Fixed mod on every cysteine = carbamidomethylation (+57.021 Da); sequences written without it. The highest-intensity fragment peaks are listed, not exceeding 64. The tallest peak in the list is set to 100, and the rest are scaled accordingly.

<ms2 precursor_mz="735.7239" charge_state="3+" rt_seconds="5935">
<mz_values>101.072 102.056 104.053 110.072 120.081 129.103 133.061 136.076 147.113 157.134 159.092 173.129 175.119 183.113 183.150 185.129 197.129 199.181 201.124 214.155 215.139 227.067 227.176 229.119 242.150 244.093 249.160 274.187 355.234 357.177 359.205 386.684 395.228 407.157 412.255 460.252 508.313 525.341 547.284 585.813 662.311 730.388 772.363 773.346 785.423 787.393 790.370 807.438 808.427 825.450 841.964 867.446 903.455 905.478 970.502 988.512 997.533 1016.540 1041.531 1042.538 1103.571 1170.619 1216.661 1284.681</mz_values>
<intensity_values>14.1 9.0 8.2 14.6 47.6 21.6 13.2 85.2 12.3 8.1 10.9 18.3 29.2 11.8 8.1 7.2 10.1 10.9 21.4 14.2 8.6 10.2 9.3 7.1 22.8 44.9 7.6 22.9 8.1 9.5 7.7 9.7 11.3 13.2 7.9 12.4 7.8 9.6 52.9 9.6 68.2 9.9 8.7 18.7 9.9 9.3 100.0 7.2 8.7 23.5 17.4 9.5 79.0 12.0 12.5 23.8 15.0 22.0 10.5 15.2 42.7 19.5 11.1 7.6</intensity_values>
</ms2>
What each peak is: 101.07 is a1, 102.06 is imm. E, 136.08 is imm. Y, 173.13 is internal-LS-CO, 175.12 is y1, 183.11 is internal-LS-H2O, 199.18 is internal-LI-CO, 201.12 is internal-LS, 214.16 is a2, 227.18 is internal-LI, 229.12 is internal-EV, 242.15 is b2, 244.09 is internal-QD, 274.19 is y2, 355.23 is b3, 357.18 is internal-IQD, 386.68 is y7-H2O 2+, 395.23 is b4-NH3, 412.26 is b4, 460.25 is y4, 508.31 is b5-NH3, 525.34 is b5, 547.28 is y5, 662.31 is y6, 772.36 is y7-H2O, 773.35 is y7-NH3, 790.37 is y7, 807.44 is b8-H2O, 808.43 is b8-NH3, 825.45 is b8, 903.46 is y8, 970.50 is b9-H2O, 988.51 is b9, 1016.54 is y9, 1103.57 is y10, 1170.62 is b11-H2O, 1216.66 is y11, 1284.68 is b12-NH3
Sequence: QLIGIQDGYLSLLQDSGEVR as its M+1 isotope
Estimated probability: 90%
Molecular formula: C96H158N26O33; Calculated mass: 2203.1485 Da; Intensity explained: 73%; Bond coverage: 15 of 19; Protein match: Eukaryotic translation initiation factor 5A-1 (EIF5A, P63241); Taxon: Homo sapiens; Order taken from the database: Q1-L2, Q6-G8, G17-E18

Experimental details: organism=Homo sapiens. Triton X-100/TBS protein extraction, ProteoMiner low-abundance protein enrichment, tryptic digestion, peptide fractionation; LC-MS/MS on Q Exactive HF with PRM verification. Recorded for this sample: material: bladder tissue; method: LC-MS/MS, Q Exactive HF. Acquired with HCD fragmentation.